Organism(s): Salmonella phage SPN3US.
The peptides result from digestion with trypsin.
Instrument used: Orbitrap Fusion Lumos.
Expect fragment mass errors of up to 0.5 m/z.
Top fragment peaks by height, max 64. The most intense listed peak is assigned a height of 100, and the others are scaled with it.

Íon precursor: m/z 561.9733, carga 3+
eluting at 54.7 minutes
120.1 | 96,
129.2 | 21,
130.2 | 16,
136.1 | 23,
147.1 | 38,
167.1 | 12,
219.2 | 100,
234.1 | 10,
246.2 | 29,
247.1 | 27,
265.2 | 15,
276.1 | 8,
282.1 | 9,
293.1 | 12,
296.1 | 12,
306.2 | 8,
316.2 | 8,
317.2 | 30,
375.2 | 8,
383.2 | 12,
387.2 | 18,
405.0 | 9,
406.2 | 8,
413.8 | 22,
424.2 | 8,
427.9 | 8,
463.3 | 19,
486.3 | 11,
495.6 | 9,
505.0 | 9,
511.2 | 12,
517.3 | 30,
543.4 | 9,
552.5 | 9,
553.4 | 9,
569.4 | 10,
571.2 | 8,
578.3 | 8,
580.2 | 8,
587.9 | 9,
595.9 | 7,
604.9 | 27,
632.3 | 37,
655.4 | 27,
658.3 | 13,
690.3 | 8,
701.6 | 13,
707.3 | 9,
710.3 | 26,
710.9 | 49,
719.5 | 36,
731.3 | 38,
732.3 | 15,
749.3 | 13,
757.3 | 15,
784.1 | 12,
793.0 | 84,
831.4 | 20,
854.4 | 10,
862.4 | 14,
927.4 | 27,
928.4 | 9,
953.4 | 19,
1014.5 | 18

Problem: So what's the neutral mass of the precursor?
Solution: With 1.00728 as the proton mass, (m/z − 1.00728) × 3 = 1682.898 Da.

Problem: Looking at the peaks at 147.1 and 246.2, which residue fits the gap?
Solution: That is a gap of 99.1, so it matches valine (V) (residue mass 99.1).

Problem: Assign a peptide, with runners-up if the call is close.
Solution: VFQTH[Carbamidomethyl]SPVVDSIAVK
Reliability: high

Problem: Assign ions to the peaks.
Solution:
a2	219.2
immonium F	120.1
y14 2+	793.0
y1	147.1
y7	731.3
y6	632.3
y13 2+	719.5
y5	517.3
y3	317.2
y2	246.2
y9	927.4
y11 2+	604.9
y12 2+	655.4
y1-H2O	129.2
b8	953.4
y10	1014.5
y7 isotope	732.3
b6	757.3
b7	854.4
y9 isotope	928.4
b3	375.2
b7 2+	427.9
y11-H2O 2+	595.9

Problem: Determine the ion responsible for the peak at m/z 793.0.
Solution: m/z 793.0 is identified as y14 2+, representing the last 14 residues (FQTHSPVVDSIAVK), charge 2+.

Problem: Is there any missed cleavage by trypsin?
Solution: Zero missed sites.

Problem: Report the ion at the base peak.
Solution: What appears at m/z 219.2 is a2, namely the first 2 residues (VF), charge 1+, minus CO.